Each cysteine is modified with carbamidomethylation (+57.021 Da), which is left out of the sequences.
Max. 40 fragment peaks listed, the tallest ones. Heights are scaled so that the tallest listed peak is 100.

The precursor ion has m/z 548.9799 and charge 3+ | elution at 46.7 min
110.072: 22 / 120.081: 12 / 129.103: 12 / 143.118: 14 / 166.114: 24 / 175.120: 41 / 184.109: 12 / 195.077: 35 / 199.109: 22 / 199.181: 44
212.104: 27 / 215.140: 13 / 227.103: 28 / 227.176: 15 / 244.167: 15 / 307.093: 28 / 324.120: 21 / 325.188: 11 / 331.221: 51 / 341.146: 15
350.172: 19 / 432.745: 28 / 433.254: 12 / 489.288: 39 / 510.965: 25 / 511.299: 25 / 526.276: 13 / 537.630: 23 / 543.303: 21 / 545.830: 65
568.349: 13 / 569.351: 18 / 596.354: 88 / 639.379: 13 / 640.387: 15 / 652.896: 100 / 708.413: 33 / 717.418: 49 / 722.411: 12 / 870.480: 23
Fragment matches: 175.12 y1 +R | 331.22 y2 +R | 166.11 y2(2+) | 543.30 y4 +PD | 432.75 y7(2+) +AHL | 489.29 y8(2+) +I | 545.83 y9(2+) +L | 596.35 y10(2+) +T | 652.90 y11(2+) +L | 717.42 y12(2+) +E | 510.97 y13(3+) +P | 212.10 b2 +NP | 341.15 b3 +E | 526.28 y4-NH3 | 708.41 y12-H2O(2+) | 195.08 b2-NH3 | 324.12 b3-NH3 | 184.11 a2 | 199.11 PE-CO internal | 199.18 LI-CO internal | 215.14 LT internal | 227.10 PE internal | 227.18 LI internal | 110.07 Imm-H | 511.30 y13(3+) 13C
Proposed sequence: NPELTLIAHLPDRR (prob. 99%)
Modified residues: none; Formula: C72H121N23O21; Precursor error: +4.3 ppm; Matched intensity: 78%; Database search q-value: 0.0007; Protein: Phosphoenolpyruvate carboxykinase, cytosolic [GTP] (PCK1, P35558); Organism: Homo sapiens; Observed mass: 1643.918 Da; Cleavage: one end was not made by the enzyme

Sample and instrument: The sample material stems from Homo sapiens. The proteins had been digested by trypsin. Fragmentation was carried out by HCD, with Q Exactive as the instrument.